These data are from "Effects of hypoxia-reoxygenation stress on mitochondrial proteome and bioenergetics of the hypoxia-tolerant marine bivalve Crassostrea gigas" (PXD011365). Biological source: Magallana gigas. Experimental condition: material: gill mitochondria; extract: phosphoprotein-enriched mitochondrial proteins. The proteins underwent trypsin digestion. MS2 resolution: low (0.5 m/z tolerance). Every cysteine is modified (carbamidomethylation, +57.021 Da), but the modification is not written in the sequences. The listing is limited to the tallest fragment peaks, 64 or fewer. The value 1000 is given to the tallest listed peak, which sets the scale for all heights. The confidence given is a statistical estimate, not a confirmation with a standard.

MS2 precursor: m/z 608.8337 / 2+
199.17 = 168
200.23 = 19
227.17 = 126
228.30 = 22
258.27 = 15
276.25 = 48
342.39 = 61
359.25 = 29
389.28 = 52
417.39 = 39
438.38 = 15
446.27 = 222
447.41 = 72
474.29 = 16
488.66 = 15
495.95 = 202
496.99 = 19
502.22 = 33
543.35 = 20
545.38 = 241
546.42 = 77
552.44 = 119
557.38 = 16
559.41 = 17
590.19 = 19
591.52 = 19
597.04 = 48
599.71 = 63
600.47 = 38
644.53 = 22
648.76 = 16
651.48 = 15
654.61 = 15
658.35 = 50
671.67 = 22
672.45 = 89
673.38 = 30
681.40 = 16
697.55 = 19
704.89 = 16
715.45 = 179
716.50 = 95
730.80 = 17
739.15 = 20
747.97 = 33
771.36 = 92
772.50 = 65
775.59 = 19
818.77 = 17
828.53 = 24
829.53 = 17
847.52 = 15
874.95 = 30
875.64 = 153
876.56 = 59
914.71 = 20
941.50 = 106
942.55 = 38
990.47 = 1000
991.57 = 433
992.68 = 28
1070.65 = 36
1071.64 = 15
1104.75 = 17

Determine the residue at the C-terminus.
Lysine, K.

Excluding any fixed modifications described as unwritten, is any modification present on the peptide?
None.

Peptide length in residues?
It contains 11 residues.

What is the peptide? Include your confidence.
  IIDCGIVGIEK | 0.99

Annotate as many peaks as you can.
990.47 is y9; 991.57 is y9 13C; 545.38 is y5; 446.27 is y4; 495.95 is y9(2+); 715.45 is y7; 199.17 is a2; 875.64 is y8; 227.17 is b2; 552.44 is y10(2+); 941.50 is b9; 716.50 is y7 13C; 771.36 is b7; 672.45 is b6; 546.42 is y5 13C; 447.41 is y4 13C; 342.39 is b3; 876.56 is y8 13C; 389.28 is y3; 658.35 is y6; 276.25 is y2; 942.55 is b9 13C; 1070.65 is b10; 502.22 is b4; 673.38 is b6 13C; 828.53 is b8; 829.53 is b8 13C; 1071.64 is b10 13C

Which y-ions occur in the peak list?
y2, y3, y4, y5, y6, y7, y8, y9 and y10.

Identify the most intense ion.
m/z 990.47 corresponds to y9, i.e. the last 9 residues (DCGIVGIEK), charge 1+.

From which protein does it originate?
Peptidyl-prolyl cis-trans isomerase (A0A8W8IB78), residues 213 to 223 (other genes whose proteins hold it: 5).